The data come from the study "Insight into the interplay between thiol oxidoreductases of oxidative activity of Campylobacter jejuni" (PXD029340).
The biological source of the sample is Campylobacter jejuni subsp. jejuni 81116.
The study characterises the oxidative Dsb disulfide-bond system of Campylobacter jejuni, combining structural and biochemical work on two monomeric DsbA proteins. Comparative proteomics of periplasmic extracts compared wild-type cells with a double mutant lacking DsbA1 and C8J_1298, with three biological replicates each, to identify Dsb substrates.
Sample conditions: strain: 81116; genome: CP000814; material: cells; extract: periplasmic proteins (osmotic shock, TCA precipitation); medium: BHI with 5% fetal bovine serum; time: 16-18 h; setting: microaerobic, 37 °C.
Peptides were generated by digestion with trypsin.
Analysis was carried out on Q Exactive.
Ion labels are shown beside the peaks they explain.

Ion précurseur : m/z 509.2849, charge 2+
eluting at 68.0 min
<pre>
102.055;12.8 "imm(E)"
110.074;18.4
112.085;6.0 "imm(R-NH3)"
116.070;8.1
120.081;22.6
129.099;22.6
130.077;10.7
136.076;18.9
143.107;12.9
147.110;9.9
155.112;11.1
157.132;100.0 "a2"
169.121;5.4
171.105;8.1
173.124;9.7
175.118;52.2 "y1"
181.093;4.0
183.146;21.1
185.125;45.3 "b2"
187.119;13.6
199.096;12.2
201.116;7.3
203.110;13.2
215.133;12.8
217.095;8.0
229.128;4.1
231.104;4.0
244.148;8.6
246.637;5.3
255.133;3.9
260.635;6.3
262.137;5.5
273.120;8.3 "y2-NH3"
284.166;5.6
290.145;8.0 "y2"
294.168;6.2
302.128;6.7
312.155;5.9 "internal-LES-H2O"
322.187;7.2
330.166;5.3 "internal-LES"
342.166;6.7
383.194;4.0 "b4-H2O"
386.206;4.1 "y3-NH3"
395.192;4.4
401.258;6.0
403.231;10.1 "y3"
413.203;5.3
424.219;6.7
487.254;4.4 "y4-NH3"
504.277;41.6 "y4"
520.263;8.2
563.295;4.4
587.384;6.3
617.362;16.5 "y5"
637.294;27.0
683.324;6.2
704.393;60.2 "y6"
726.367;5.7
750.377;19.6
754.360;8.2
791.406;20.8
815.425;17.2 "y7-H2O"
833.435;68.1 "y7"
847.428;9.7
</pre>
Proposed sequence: ALESITLDR, 45%; else AIESITLDR, 45%